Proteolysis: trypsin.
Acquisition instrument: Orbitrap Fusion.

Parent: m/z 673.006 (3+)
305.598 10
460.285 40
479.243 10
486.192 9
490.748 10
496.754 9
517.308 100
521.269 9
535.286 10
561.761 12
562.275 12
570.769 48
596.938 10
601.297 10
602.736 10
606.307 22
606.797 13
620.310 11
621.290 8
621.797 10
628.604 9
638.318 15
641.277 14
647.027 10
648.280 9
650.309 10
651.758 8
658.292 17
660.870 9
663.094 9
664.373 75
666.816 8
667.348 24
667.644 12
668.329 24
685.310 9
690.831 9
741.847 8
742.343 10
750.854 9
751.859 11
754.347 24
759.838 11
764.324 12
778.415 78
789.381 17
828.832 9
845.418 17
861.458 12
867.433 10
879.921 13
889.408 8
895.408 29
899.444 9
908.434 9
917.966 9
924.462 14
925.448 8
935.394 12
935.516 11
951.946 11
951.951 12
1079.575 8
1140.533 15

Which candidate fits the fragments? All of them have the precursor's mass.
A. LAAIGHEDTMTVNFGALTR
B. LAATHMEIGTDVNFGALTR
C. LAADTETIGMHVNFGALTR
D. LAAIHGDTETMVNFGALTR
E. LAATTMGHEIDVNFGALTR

LAATHMEIGTDVNFGALTR (B).

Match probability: 99%
Annotated peaks: 460.285 (y4), 496.754 (y9^2+), 517.308 (y5), 561.761 (b11-H2O^2+), 570.769 (b11^2+), 620.310 (b12^2+), 664.373 (y6), 668.329 (b13-H2O^2+), 741.847 (b14-H2O^2+), 742.343 (b14-NH3^2+), 750.854 (b14^2+), 754.347 (b7), 778.415 (y7), 867.433 (b8), 908.434 (y17-NH3^2+), 924.462 (b9), 1140.533 (b11)